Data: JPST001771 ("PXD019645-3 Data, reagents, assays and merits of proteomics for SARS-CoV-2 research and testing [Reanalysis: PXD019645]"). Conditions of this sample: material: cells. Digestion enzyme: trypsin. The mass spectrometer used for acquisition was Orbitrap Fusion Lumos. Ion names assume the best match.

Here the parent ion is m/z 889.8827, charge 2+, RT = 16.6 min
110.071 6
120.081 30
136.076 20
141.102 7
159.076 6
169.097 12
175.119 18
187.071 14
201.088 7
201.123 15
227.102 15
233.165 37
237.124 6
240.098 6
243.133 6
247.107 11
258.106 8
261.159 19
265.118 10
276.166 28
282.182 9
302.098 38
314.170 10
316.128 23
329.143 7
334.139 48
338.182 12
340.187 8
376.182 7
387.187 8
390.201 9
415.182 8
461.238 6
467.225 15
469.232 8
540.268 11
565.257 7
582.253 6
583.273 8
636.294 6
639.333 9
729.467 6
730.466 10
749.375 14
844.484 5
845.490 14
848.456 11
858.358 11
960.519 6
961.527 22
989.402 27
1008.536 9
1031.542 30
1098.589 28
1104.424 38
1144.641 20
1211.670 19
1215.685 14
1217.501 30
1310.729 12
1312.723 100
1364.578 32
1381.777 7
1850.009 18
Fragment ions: y1 +R (175.119) | y2 +Y (338.182) | y3 +E (467.225) | y4 +D (582.253) | y6 +FE (858.358) | y7 +M (989.402) | y8 +D (1104.424) | y9 +L (1217.501) | y10 +F (1364.578) | b2 +GE (187.071) | b3 +D (302.098) | b4 +I (415.182) | a2 (159.076) | a4 (387.187) | immonium F (120.081) | immonium Y (136.076)
Peptide: GEDIFLDMFEDEYR (firm, 99%)
Mods: none
Molecular formula: C79H111N17O28S
Explained intensity: 30%
Bonds covered: 11 of 13
Observed mass: 1777.751 Da
Residues whose order the peaks leave open: G1-E2, F9-E10